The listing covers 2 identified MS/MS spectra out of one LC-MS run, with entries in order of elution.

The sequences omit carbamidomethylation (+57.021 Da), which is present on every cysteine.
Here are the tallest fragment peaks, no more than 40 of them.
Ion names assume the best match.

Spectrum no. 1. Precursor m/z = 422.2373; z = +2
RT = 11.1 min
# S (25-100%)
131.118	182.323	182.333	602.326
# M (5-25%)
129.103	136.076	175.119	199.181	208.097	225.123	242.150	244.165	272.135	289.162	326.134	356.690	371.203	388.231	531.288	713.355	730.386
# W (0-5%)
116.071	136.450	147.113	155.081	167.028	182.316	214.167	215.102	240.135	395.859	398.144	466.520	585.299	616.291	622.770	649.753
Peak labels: 175.119 (y1) | 289.162 (y2) | 388.231 (y3) | 531.288 (y4) | 602.326 (y5) | 730.386 (y6) | 242.150 (b2) | 272.135 (y2-NH3) | 371.203 (y3-NH3) | 585.299 (y5-NH3) | 713.355 (y6-NH3) | 356.690 (y6-H2O(2+)) | 225.123 (b2-NH3) | 215.102 (internal AE[+14.0157])
Best hit: LQAE[+14.0157]VNR - 0.90
Mass error: -1.1 ppm | Residues the ladder does not order: none

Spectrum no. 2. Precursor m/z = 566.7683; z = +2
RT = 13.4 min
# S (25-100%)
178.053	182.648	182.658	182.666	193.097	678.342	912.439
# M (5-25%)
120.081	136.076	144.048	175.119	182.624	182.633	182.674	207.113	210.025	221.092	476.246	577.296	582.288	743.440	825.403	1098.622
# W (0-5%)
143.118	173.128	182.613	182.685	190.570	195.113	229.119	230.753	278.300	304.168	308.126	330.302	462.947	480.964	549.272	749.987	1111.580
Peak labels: 175.119 (y1) | 476.246 (y4) | 577.296 (y5) | 678.342 (y6) | 825.403 (y7) | 912.439 (y8) | 221.092 (b2) | 308.126 (b3) | 193.097 (a2) | 120.081 (immonium F) | 136.076 (immonium Y)
Best hit: GYSFTTTAER - 0.90
Mass error: +2.1 ppm | Residues the ladder does not order: G1-Y2, T7-E9

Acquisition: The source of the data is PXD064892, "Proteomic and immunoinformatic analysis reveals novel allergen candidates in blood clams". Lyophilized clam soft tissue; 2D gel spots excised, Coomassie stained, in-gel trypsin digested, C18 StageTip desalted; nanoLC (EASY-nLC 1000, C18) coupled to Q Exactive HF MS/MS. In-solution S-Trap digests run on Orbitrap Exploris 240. Peptides were generated by digestion with trypsin. Acquired on Orbitrap Exploris 240.